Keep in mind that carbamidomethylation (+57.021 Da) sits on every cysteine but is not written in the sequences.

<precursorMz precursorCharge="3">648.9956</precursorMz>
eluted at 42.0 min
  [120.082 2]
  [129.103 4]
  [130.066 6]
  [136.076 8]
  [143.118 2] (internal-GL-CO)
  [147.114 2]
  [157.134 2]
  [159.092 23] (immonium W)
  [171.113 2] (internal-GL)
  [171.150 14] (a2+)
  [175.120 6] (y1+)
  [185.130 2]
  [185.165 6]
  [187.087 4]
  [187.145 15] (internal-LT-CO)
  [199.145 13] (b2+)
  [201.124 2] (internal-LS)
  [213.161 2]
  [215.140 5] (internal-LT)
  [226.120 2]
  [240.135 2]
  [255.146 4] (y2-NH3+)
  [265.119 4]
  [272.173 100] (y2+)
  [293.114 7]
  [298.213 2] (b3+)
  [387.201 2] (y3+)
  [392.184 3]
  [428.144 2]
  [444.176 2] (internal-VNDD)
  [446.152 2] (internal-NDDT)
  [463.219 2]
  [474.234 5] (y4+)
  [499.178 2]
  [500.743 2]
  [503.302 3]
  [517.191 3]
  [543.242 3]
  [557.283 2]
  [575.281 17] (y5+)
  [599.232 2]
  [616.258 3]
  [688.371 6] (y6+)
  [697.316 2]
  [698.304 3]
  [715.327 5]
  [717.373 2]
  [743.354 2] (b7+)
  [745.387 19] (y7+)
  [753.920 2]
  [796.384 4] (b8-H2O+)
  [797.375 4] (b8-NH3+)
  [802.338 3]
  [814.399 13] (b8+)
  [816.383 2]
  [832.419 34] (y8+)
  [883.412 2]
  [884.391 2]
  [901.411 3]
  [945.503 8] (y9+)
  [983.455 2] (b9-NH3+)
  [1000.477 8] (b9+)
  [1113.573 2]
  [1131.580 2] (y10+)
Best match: VVVNDDTAWLSGLTSDPR 0.99
Modifications: none
Calculated mass: 1943.9589 Da
Precursor mass error: +3.1 ppm
Share of listed intensity explained: 75%
Protein's organism: Homo sapiens
Measured neutral mass: 1943.965 Da
Order not shown by the fragments: N4-T7

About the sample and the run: Sample: Homo sapiens. Frag. method: HCD.